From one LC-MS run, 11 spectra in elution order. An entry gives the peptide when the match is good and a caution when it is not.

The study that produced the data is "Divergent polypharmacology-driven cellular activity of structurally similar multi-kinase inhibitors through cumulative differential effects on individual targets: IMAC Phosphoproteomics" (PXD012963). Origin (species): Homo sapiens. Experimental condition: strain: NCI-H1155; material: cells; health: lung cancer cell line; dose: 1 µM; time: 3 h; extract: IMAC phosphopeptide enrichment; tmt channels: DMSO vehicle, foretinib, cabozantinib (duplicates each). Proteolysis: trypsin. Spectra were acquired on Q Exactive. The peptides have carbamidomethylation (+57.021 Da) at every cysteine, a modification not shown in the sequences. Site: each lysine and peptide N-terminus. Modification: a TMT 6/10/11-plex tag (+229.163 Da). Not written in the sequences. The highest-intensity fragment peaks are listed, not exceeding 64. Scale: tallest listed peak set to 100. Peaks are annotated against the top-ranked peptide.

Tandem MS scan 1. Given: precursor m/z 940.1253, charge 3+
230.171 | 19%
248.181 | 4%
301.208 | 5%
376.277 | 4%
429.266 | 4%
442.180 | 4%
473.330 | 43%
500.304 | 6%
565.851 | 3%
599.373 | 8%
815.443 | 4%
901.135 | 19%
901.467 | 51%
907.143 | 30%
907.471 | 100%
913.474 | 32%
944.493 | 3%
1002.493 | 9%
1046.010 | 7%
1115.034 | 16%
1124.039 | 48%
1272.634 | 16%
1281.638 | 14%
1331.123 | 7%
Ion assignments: 230.17 is tag ion; 301.21 is b1; 376.28 is y1; 429.27 is b2; 473.33 is y2; 500.30 is b3; 565.85 is y7-H3PO4²⁺; 599.37 is b4; 815.44 is b6; 907.14 is parent-H3PO4³⁺; 907.47 is parent-H3PO4³⁺+i; 944.49 is b7; 1002.49 is b14²⁺; 1046.01 is b15²⁺; 1124.04 is b17-H3PO4²⁺
Peptide call: AQAVSEEEEEEEGKSSS(ph)PK as its M+1 isotope [90%]; AQAVSEEEEEEEGKSS(ph)SPK as its M+1 isotope [5%]
Order not shown by the fragments: S5-E6, E8-K14, S16-S17

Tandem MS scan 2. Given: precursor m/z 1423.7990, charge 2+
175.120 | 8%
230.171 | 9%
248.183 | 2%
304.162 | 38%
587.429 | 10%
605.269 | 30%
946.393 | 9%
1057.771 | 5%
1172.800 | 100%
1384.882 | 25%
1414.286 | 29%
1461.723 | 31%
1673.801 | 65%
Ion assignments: 175.12 is y1; 230.17 is tag ion; 304.16 is y2; 587.43 is b1; 605.27 is y4; 946.39 is y7; 1057.77 is b3; 1172.80 is b4; 1384.88 is b6; 1414.29 is parent-H2O²⁺; 1461.72 is y10; 1673.80 is y12
Peptide call: KIKDPDASKPEDWDER as its M+1 isotope [99%]
Order not shown by the fragments: I2-K3, P5-D6, A7-K9, P10-D12, W13-D14

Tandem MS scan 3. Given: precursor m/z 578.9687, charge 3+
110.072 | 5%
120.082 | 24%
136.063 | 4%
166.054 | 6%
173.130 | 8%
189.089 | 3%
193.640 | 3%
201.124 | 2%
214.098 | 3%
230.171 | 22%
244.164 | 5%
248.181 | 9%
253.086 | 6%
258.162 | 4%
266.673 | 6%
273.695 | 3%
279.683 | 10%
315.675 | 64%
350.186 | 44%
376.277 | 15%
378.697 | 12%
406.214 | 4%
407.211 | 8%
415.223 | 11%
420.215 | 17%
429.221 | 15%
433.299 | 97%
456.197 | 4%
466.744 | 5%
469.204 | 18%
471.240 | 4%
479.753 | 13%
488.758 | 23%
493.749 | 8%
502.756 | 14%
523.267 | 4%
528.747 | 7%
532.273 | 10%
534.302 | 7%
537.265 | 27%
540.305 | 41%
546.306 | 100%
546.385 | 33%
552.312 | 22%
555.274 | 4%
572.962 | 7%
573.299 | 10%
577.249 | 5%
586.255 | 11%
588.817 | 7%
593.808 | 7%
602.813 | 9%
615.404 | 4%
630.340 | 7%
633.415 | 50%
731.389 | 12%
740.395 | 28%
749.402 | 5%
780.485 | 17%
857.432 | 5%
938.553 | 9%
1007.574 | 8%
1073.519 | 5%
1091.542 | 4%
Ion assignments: 120.08 is immonium F; 173.13 is int. SL-CO; 193.64 is b1²⁺; 201.12 is int. SL; 230.17 is tag ion; 258.16 is b2²⁺; 273.70 is y3²⁺; 315.68 is b3²⁺; 350.19 is b4-H3PO4²⁺; 376.28 is y1; 378.70 is b5-H3PO4²⁺; 429.22 is b6-H3PO4²⁺; 433.30 is y2; 469.20 is b6-H2O²⁺; 502.76 is b7-H3PO4²⁺; 546.31 is parent-H3PO4³⁺; 546.39 is y3; 572.96 is parent-H2O³⁺; 573.30 is parent-H2O³⁺+i; 586.26 is b8-H2O²⁺; 602.81 is b9-H3PO4²⁺; 615.40 is y4-H2O; 630.34 is b3; 633.42 is y4; 780.49 is y5; 857.43 is b6-H3PO4; 938.55 is y7; 1007.57 is y8-H3PO4; 1091.54 is b8-H3PO4
Peptide call: REDS(ph)GTFSLGK [99%]
Precursor error: +5.0 ppm
Termini: one end was not made by the enzyme
Order not shown by the fragments: G5-T6

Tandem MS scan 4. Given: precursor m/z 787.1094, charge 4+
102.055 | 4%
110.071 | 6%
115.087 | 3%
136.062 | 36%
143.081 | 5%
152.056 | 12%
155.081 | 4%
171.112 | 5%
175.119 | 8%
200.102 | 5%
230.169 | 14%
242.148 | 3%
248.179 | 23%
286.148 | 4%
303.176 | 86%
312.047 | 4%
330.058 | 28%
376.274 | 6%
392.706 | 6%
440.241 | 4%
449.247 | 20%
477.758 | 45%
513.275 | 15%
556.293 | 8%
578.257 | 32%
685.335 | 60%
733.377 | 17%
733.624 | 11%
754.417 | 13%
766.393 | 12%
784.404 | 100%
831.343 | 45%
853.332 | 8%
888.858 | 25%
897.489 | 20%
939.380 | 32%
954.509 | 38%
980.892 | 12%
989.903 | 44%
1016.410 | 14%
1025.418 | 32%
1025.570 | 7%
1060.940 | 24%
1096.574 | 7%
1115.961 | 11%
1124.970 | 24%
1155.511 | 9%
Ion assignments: 102.06 is immonium E; 110.07 is immonium H; 115.09 is int. AA-CO; 143.08 is int. AA; 171.11 is int. LG; 175.12 is y1; 200.10 is int. GAA; 230.17 is tag ion; 242.15 is int. LGA; 286.15 is y2-NH3; 303.18 is y2; 556.29 is b2; 578.26 is y9²⁺; 685.34 is b3; 766.39 is b4-H2O; 784.40 is b4; 831.34 is y13²⁺; 888.86 is y14²⁺; 897.49 is b5; 939.38 is y15²⁺; 954.51 is b6; 980.89 is y16-H2O²⁺; 989.90 is y16²⁺; 1016.41 is y17-H2O²⁺; 1025.42 is y17²⁺; 1060.94 is y18²⁺; 1096.57 is b8; 1115.96 is y20-H2O²⁺; 1124.97 is y20²⁺; 1155.51 is y9
Peptide call: YYEVLGAAATTDYNNN(deam)HEGREEDQR [45%]; YYEVLGAAATTDYN(deam)NNHEGREEDQR [25%]; YYEVLGAAATTDYNN(deam)NHEGREEDQR [25%]

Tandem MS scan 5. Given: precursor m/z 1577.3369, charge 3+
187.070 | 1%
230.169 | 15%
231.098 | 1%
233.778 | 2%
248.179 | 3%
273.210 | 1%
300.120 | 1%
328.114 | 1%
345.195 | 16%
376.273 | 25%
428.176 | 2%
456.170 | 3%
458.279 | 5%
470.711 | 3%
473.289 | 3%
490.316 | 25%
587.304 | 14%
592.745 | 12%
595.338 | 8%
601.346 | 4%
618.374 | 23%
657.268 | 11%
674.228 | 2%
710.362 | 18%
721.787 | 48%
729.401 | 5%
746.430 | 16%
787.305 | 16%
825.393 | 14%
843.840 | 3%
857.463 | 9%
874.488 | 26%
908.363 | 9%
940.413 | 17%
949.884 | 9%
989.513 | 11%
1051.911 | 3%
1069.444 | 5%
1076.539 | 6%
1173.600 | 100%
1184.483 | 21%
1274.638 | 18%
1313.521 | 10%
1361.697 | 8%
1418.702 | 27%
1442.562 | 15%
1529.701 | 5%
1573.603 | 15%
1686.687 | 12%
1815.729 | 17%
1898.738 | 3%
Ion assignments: 187.07 is int. AD; 230.17 is tag ion; 231.10 is int. ET; 345.20 is b1; 376.27 is y1; 428.18 is int. PSDQ; 458.28 is b2; 470.71 is b6²⁺; 473.29 is y2-NH3; 490.32 is y2; 587.30 is y8²⁺; 592.75 is b8²⁺; 595.34 is b3; 601.35 is y3-NH3; 618.37 is y3; 657.27 is b9²⁺; 710.36 is b4; 721.79 is b10²⁺; 729.40 is y4-NH3; 746.43 is y4; 787.31 is b11²⁺; 825.39 is b5; 843.84 is b12²⁺; 857.46 is y5-NH3; 874.49 is y5; 908.36 is b13²⁺; 940.41 is b6; 949.88 is b14-H2O²⁺; 989.51 is y6; 1069.44 is b7; 1076.54 is y7; 1173.60 is y8; 1184.48 is b8; 1274.64 is y9; 1313.52 is b9; 1418.70 is y11; 1442.56 is b10; 1573.60 is b11; 1686.69 is b12; 1815.73 is b13
Peptide call: DLHDDDEDEEMLETADGESMNTEESNQGSTPSDQQQNK as its M+3 isotope [55%]; DLHDDDEDEEMLETADGESMN(deam)TEESNQGSTPSDQQQNK as its M+2 isotope [20%]; DLHDDDEDEEMLETADGESMNTEESN(deam)QGSTPSDQQQNK as its M+2 isotope [15%]; DLHDDDEDEEMLETADGESMNTEESNQ(deam)GSTPSDQQQNK as its M+2 isotope [5%]

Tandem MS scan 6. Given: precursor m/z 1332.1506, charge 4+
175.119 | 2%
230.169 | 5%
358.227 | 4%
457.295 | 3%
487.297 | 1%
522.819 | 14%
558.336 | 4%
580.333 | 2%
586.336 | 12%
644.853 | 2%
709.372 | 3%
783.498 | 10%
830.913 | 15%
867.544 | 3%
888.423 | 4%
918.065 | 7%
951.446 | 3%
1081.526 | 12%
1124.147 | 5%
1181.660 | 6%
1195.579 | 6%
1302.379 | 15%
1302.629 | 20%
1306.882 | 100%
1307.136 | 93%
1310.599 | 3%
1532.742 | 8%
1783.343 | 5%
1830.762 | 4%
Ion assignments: 175.12 is y1; 230.17 is tag ion; 358.23 is b1; 457.30 is b2; 487.30 is y4; 522.82 is y7²⁺; 558.34 is y5; 580.33 is y8²⁺; 586.34 is b3; 644.85 is y9²⁺; 709.37 is y10²⁺; 783.50 is b8²⁺; 830.91 is y12²⁺; 867.54 is b10²⁺; 888.42 is y13²⁺; 918.07 is b11²⁺; 951.45 is y15-H3PO4²⁺; 1081.53 is y17-H3PO4²⁺; 1124.15 is b15²⁺; 1181.66 is b16²⁺; 1195.58 is y19-H3PO4²⁺; 1310.60 is y21-H3PO4²⁺
Peptide call: QVEPPAKKPATPAEDDEDDDIDLFGS(ph)DNEEEDKEAAQLR as its M+2 isotope [99%]
Order not shown by the fragments: P4-K8, P9-A10, P12-D15, E17-S26, N28-E29, K33-E34, A36-L38

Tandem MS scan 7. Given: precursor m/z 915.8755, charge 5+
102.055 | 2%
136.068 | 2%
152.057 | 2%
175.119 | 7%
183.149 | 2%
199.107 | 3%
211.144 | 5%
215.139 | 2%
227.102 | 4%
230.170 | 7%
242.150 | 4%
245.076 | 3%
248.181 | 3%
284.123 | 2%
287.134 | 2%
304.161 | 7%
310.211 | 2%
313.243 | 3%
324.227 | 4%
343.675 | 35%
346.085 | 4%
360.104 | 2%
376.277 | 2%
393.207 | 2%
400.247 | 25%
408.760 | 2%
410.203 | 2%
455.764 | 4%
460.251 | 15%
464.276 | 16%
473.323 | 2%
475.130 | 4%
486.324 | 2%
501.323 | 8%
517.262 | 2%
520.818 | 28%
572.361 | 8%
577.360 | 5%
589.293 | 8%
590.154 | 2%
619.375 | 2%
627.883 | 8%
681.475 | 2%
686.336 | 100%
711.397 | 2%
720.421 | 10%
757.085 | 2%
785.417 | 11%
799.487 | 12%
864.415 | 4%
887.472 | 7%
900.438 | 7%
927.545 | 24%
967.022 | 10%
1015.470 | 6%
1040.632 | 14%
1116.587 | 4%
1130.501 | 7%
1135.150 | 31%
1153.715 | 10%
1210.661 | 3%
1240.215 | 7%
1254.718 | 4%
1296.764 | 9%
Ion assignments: 102.06 is immonium E; 175.12 is y1; 230.17 is tag ion; 287.13 is y2-NH3; 304.16 is y2; 360.10 is int. EDD; 455.76 is b6-NH3²⁺; 460.25 is y4; 464.28 is b6²⁺; 520.82 is b7²⁺; 577.36 is b8²⁺; 927.55 is b6; 1040.63 is b7; 1153.72 is b8
Peptide call: ELEARVIILSASEDDAATVYRAAAMLNM(ox)TGSGYVWLVGER as its M+2 isotope [30%]; ELEARVIILSASEDDAATVYRAAAM(ox)LNMTGSGYVWLVGER as its M+2 isotope [25%]

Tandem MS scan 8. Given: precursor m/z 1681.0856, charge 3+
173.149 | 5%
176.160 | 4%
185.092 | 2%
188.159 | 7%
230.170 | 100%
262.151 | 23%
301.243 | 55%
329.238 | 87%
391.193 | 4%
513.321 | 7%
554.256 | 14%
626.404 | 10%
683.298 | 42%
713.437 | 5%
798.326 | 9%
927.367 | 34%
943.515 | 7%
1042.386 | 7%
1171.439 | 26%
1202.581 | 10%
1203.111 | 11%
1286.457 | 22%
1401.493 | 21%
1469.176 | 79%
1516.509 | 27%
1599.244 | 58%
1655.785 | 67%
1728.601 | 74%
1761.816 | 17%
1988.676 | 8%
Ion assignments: 185.09 is int. PS; 230.17 is tag ion; 262.15 is y2; 301.24 is a1; 329.24 is b1; 391.19 is y3; 513.32 is b3; 554.26 is y4; 626.40 is b4; 683.30 is y5; 713.44 is b5; 798.33 is y6; 927.37 is y7; 943.52 is b7; 1042.39 is y8; 1171.44 is y9; 1286.46 is y10; 1401.49 is y11; 1516.51 is y12; 1728.60 is y14
Peptide call: VPSISTETEEEEVKEEETETSDLFLPDDDDEDEDEYESR as its M+3 isotope [99%]
Order not shown by the fragments: P2-S3, T6-E7, T8-L25, P26-D27, S38-R39

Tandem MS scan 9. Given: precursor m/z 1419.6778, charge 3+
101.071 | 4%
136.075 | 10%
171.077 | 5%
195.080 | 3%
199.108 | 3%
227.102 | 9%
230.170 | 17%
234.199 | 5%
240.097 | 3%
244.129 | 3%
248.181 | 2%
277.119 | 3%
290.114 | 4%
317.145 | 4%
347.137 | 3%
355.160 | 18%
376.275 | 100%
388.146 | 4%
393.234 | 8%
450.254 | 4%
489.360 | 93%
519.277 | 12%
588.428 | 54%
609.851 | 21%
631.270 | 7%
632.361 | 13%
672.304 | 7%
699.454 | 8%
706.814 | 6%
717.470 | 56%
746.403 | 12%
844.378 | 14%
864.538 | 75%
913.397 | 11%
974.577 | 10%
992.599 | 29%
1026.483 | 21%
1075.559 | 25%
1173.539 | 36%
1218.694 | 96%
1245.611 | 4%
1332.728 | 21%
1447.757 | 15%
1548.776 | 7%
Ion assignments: 101.07 is immonium Q; 136.08 is immonium Y; 199.11 is int. PE-CO; 227.10 is int. PE; 230.17 is tag ion; 277.12 is int. FE; 317.15 is int. STQ; 355.16 is int. PEQ; 376.28 is y1; 388.15 is int. GTDN; 393.23 is b1; 450.25 is b2; 489.36 is y2; 519.28 is b3-H3PO4; 588.43 is y3; 609.85 is y8²⁺; 631.27 is int. PEQFE; 632.36 is b4-H3PO4; 699.45 is y4-H2O; 717.47 is y4; 746.40 is b5-H3PO4; 844.38 is b5; 864.54 is y5; 913.40 is b6-H2O; 992.60 is y6; 1026.48 is b7-H2O; 1075.56 is b8-H3PO4; 1173.54 is b8; 1218.69 is y8; 1332.73 is y9; 1447.76 is y10
Peptide call: YGS(ph)LNSLESTSSSGIGSYSTQM(ox)SGTDNPEQFEVLK as its M+2 isotope [85%]
Order not shown by the fragments: S3-N5, S6-E8, S9-T25, P28-E29

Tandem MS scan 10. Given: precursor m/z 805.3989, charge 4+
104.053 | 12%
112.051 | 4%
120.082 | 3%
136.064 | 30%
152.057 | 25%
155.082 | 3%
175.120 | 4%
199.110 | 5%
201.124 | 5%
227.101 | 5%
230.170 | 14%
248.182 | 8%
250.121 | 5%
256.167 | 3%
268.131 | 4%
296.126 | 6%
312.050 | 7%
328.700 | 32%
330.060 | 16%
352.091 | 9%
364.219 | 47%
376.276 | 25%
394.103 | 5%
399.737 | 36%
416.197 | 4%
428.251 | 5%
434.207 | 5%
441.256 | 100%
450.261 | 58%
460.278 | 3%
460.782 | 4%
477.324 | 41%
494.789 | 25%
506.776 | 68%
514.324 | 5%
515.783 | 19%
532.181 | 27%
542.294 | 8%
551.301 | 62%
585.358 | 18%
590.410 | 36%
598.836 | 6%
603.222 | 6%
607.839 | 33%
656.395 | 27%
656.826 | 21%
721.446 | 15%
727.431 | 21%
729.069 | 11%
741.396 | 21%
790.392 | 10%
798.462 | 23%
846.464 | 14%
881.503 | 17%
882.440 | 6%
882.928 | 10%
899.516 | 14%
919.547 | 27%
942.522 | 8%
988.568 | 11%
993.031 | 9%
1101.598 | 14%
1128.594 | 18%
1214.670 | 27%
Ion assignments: 104.05 is immonium M; 230.17 is tag ion; 256.17 is int. ALA; 352.09 is int. PSS(ph); 376.28 is y1; 394.10 is int. PES(ph); 460.28 is y6²⁺; 460.78 is y6²⁺+i; 477.32 is y2; 494.79 is y7-H3PO4²⁺; 514.32 is b4; 585.36 is b5; 590.41 is y3; 607.84 is y9-H3PO4²⁺; 656.40 is b6; 656.83 is y9²⁺; 721.45 is y4; 727.43 is b7; 790.39 is y12-H3PO4²⁺; 798.46 is b8; 881.50 is b9-H2O; 882.44 is y14-H3PO4²⁺; 899.52 is b9; 919.55 is y6; 988.57 is y7-H3PO4; 1101.60 is b11; 1214.67 is b12
Peptide call: AAAAAAAATMALAAPSS(ph)PTPES(ph)PTMLTK as its M+1 isotope [55%]; AAAAAAAATMALAAPSSPT(ph)PES(ph)PTMLTK as its M+1 isotope [35%]; AAAAAAAATMALAAPS(ph)SPTPES(ph)PTMLTK as its M+1 isotope [5%]

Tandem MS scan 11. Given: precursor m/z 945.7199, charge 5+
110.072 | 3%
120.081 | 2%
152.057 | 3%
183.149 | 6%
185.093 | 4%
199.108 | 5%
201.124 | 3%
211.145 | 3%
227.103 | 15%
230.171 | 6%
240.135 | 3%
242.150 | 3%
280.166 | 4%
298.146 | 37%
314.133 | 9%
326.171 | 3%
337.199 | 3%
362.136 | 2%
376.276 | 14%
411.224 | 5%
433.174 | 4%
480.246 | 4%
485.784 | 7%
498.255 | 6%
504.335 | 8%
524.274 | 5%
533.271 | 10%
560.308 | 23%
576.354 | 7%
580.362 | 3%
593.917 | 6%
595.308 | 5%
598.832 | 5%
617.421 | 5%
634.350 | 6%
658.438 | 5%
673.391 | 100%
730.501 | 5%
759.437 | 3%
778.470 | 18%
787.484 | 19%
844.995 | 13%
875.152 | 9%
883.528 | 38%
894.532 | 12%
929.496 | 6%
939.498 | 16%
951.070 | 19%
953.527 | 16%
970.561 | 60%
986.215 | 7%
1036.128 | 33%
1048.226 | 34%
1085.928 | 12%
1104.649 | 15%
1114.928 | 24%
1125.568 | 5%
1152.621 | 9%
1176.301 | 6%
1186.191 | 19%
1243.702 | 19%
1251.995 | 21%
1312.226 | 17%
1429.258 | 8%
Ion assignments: 110.07 is immonium H; 183.15 is int. LP-CO; 185.09 is int. SP; 199.11 is int. PE-CO; 201.12 is int. IS; 211.15 is int. LP; 227.10 is int. PE; 230.17 is tag ion; 242.15 is int. IQ; 314.13 is int. SPE; 376.28 is y1; 411.22 is int. PEAL; 498.26 is int. PEALS; 504.34 is y2; 524.27 is int. PISPE; 560.31 is b3; 593.92 is y6²⁺; 595.31 is int. PISPEA; 617.42 is y3; 658.44 is y7²⁺; 673.39 is b4; 730.50 is y4; 778.47 is y9-H2O²⁺; 787.48 is y9²⁺; 845.00 is y10²⁺; 875.15 is y18³⁺; 883.53 is b6; 894.53 is y11²⁺; 929.50 is y19³⁺; 951.07 is y12²⁺; 970.56 is b7; 986.22 is y21³⁺; 1036.13 is y14²⁺; 1048.23 is y23³⁺; 1085.93 is y24³⁺; 1104.65 is y15²⁺; 1114.93 is y25³⁺; 1152.62 is y26³⁺; 1176.30 is y27³⁺; 1186.19 is y16²⁺; 1243.70 is y17²⁺; 1312.23 is y18²⁺; 1429.26 is y20²⁺
Peptide call: CGLLPISPEALSLGEVAYHDYHGILVDEEEKVLIQK as its M+2 isotope [99%]
Order not shown by the fragments: C1-L3, P5-I6, P8-E9, G14-E15, G23-I24, K31-V32